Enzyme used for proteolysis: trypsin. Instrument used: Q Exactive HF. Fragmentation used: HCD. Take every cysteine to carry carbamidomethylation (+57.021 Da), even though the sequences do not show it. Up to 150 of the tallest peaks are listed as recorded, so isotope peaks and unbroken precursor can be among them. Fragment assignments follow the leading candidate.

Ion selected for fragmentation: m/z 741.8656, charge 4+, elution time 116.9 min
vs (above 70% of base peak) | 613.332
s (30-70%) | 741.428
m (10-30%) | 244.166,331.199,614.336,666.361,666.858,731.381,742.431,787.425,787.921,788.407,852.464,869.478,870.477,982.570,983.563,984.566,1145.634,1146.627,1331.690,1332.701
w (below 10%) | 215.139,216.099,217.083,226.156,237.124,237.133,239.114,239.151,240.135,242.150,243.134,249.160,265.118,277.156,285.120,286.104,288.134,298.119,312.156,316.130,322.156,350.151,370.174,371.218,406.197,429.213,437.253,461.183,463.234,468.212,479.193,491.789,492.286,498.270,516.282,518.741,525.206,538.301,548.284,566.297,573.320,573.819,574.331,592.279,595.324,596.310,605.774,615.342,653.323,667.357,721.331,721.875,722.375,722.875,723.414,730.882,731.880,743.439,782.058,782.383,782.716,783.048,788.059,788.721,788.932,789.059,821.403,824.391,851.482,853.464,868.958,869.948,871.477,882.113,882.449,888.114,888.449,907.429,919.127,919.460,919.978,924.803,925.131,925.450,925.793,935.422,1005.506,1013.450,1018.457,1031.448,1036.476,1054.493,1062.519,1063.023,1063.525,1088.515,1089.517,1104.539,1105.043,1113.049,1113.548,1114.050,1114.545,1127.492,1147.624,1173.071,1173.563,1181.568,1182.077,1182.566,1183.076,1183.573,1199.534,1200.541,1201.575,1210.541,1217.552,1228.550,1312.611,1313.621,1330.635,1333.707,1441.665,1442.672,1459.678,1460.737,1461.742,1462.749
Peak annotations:
215.139 int(LE-CO)
216.099 int(TN)
217.083 int(SQ(+0.98))
226.156 y2-H2O
237.124 int(TY-CO)
239.114 int(HT)
242.150 int(LQ)
243.134 int(LE)
244.166 y2
249.160 int(YL-CO)
265.118 int(TY)
277.156 int(YL)
286.104 b3-H2O
288.134 int(EW-CO)
298.119 int(EW-H2O)
316.130 int(EW)
322.156 int(WY-CO)
331.199 y3
350.151 int(WY)
370.174 int(PGQS)
371.218 y7(2+)
406.197 int(YLE)
429.213 int(LEW)
437.253 int(SIVH)
461.183 int(EWY-H2O)
463.234 int(WYL)
479.193 int(EWY)
491.789 y9(2+)
498.270 y5-H2O
516.282 y5
573.320 y10(2+)
573.819 y10(2+) isotope
592.279 int(YLEW)
595.324 y6-H2O
596.310 y6-NH3
605.774 b12-H2O(2+)
613.332 y6
614.336 y6 isotope
615.342 y6 2nd isotope
666.361 y11(2+)
666.858 y11(2+) isotope
667.357 y11(2+) 2nd isotope
721.875 y12-H2O(2+)
722.375 y12-NH3(2+)
722.875 y12-NH3(2+) isotope
723.414 y7-H2O
730.882 y12(2+)
731.381 y12(2+) isotope
731.880 y12(2+) 2nd isotope
787.425 y13(2+)
787.921 y13(2+) isotope
788.059 y20(3+)
851.482 y8-H2O
852.464 y8-NH3
853.464 y8-NH3 isotope
868.958 y14(2+)
869.478 y8
870.477 y8 isotope
871.477 y8 2nd isotope
982.570 y9
1005.506 y17(2+)
1062.519 y18(2+)
1063.023 y18(2+) isotope
1063.525 y18(2+) 2nd isotope
1104.539 y19-NH3(2+)
1105.043 y19-NH3(2+) isotope
1113.049 y19(2+)
1113.548 y19(2+) isotope
1114.050 y19(2+) 2nd isotope
1114.545 y19(2+) 3rd isotope
1127.492 b11
1145.634 y10
1173.071 y20-NH3(2+)
1173.563 y20-NH3(2+) isotope
1210.541 b12-H2O
1228.550 b12
Peptide call: SSQ(+0.98)SIVHTNGN(+0.98)TYLEWYLQKPGQSPK (40%); alternatively SSQ(+0.98)SIVHTN(+0.98)GNTYLEWYLQKPGQSPK (35%); alternatively SSQSIVHTN(+0.98)GN(+0.98)TYLEWYLQKPGQSPK (15%)
Neutral mass: 2963.433 Da